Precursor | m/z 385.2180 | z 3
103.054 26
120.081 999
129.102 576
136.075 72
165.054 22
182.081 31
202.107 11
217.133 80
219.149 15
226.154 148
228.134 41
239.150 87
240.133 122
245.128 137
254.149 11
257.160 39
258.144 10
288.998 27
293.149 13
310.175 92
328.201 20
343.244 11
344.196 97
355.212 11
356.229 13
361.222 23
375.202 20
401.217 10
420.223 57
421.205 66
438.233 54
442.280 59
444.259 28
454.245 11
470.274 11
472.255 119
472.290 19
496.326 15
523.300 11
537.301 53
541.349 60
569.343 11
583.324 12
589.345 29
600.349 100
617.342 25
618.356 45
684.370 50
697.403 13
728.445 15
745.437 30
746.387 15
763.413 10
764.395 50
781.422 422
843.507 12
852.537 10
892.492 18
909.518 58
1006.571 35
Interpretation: FPKPFVQKY [0.99]
PTMs: none
Calculated monoisotopic mass: 1152.6332 Da
Precursor mass error: -0.9 ppm
Cleavages seen: 8 of 8
Source protein: Lysine-specific demethylase 7A (KDM7A, Q6ZMT4)
Location: 261-269
Fragment annotation: y1 182.081; y2 310.175; y3 438.233; y4 537.301; y5 684.370; y6 781.422; y7 909.518; y8 1006.571; b2 245.128; b4 470.274; b5 617.342; y2-NH3 293.149; y3-H2O 420.223; y3-NH3 421.205; y6-NH3 764.395; y7-NH3 892.492; b3-H2O 355.212; a2 217.133; a4 442.280; a5 589.345; int. PK 226.154; int. VQ 228.134; int. QK 257.160; int. PFV 344.196; int. VQK 356.229; int. FVQ 375.202; int. PFVQ 472.255; int. KPFV 472.290; int. PKPFV 569.343; int. PFVQK 600.349; int. PKPFVQ 697.403; imm. F 120.081; imm. Y 136.075

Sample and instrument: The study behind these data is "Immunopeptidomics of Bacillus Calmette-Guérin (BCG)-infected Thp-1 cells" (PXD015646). The peptides were not produced by a protease digestion step. Run on Orbitrap Fusion Lumos.